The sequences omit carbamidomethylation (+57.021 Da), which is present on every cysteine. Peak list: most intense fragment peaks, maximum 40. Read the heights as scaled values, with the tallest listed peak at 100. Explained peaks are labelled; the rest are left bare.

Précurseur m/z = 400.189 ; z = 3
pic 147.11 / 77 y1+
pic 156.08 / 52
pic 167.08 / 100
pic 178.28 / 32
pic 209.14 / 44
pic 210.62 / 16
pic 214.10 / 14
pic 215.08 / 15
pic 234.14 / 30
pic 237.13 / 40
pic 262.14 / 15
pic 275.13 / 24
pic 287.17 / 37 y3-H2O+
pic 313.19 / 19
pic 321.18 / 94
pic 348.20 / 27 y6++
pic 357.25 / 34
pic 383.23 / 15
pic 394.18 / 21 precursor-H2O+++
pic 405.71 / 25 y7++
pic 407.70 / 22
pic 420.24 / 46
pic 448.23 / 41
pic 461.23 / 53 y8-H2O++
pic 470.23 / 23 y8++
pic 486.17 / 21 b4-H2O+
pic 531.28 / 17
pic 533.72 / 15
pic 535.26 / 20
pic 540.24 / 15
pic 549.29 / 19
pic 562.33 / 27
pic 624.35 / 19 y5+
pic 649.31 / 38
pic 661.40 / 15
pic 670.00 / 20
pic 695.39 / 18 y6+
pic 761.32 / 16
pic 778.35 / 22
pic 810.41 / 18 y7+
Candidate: QMEDAYRGTK
Match confidence: 99%
Other candidates: nothing close
Molecular formula: C49H79N15O18S
Monoisotopic mass: 1197.5448 Da
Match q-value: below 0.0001
Precursor neutral mass: 1197.545 Da
Residues whose order the peaks leave open: Q1-M2, Y6-T9
Another precursor seems to contribute: SRGFSNEVSSK (3+, m/z 399.87): 234.14 is y2+, 321.18 is y3+, 420.24 is y4+, 448.23 is b4+, 535.26 is b5+, 549.29 is y5+, 649.31 is b6+, 778.35 is b7+

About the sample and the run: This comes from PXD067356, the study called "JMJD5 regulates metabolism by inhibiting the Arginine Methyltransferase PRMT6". Species listed for the study: Homo sapiens and Mus musculus. Proteins were cut into peptides with trypsin. These are HCD spectra acquired on Orbitrap Fusion Lumos.